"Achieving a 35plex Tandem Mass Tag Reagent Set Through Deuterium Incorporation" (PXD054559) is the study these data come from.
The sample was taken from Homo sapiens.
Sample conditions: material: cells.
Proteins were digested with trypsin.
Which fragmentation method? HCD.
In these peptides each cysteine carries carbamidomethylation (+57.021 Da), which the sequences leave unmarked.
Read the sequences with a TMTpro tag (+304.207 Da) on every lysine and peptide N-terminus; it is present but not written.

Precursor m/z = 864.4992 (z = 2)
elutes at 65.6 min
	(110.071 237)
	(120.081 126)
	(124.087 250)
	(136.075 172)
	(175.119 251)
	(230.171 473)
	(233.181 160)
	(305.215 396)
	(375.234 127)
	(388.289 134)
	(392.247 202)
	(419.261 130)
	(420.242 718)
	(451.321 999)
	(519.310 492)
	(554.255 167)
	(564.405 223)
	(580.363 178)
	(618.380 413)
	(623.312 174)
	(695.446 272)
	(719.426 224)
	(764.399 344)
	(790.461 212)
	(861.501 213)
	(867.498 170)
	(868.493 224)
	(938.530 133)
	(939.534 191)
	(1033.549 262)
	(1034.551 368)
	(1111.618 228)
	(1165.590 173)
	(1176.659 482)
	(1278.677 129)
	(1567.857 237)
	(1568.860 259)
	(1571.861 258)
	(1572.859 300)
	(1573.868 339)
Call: DVVTAAGDMLK (prob. 99%)
Mods: only the fixed ones
Calculated monoisotopic mass: 1726.9785 Da
Bonds covered: 9 of 10
From protein: Prosaposin (PSAP, P07602)
Position in protein: 68-78
Organism: Homo sapiens
Precursor neutral mass: 1726.984 Da
Order taken from the database: G7-D8
Fragment matches: y1 (451.321), b1 (420.242), b2 (519.310), b3 (618.380), cleaved tag (305.215), y3 (695.446), b8 (1033.549), b4 (719.426), y2 (564.405), b6 (861.501), b5 (790.461), a1 (392.247), y5 (867.498), y6 (938.530)